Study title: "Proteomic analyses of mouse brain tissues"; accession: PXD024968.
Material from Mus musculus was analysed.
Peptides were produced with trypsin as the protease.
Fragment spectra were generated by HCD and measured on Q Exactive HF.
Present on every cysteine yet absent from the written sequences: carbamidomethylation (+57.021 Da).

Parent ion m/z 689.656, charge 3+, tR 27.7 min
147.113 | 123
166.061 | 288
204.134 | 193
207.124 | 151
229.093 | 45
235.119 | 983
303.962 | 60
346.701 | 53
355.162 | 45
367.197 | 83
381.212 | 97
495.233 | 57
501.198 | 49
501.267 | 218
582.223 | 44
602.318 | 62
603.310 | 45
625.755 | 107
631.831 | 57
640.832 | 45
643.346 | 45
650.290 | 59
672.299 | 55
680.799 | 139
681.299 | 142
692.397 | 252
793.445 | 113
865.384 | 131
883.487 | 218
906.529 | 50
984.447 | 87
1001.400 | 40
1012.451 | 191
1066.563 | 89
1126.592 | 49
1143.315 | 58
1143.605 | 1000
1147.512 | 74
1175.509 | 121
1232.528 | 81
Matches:
* KHNNCM[+15.9949]AECLTPTIYAK 90%
Modified residues: oxidation on M6 | Explained intensity: 15% | Backbone bonds with an ion: 6 of 16 | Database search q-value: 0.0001 | From protein: Creatine kinase S-type, mitochondrial (Ckmt2, Q6P8J7) | Order taken from the database: K1-E8, P12-I14, Y15-A16
Labelled peaks:
y1: 147.11
y6^2: 346.70
y3: 381.21
b8^2: 501.20
y6: 692.40
y7: 793.45
y8: 906.53
b8: 1001.40
y9: 1066.56
Likely interfering peptide: SSFRGDTNFYGK/2 at m/z 689.82, with y2 204.13, y3 367.20, b6 650.29, b8 865.38, b9 1012.45, b10 1175.51, b11 1232.53